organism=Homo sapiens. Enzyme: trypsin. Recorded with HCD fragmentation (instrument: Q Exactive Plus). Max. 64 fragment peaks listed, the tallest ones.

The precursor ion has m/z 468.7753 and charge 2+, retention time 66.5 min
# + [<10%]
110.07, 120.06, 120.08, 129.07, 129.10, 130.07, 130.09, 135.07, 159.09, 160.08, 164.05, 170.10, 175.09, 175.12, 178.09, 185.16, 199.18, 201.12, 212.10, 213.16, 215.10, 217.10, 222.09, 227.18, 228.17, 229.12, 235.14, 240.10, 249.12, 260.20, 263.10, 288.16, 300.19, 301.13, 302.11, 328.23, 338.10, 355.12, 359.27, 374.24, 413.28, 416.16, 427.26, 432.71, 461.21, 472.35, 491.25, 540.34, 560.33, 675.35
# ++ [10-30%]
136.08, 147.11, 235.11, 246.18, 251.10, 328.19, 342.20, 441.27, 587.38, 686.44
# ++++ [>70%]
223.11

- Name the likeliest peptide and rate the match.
  SYVDLLVK - 99%

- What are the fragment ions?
  147.11	y1
246.18	y2
359.27	y3
472.35	y4
587.38	y5
686.44	y6
251.10	b2
129.10	y1-H2O
130.09	y1-NH3
228.17	y2-H2O
223.11	a2
185.16	internal LV-CO
199.18	internal LL-CO
201.12	internal DL-CO
213.16	internal LV
215.10	internal VD
227.18	internal LL
229.12	internal DL
328.19	internal VDL
342.20	internal DLL
441.27	internal VDLL
491.25	internal YVDL
136.08	imm. Y

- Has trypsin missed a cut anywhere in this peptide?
  There are none.

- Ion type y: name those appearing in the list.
  y1, y2, y3, y4, y5 and y6.

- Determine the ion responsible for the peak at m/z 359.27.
  m/z 359.27 is due to y3, that is, the last 3 residues (LVK), charge 1+.

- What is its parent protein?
  Little elongation complex subunit 2 (ICE2, Q659A1), residues 107 to 114.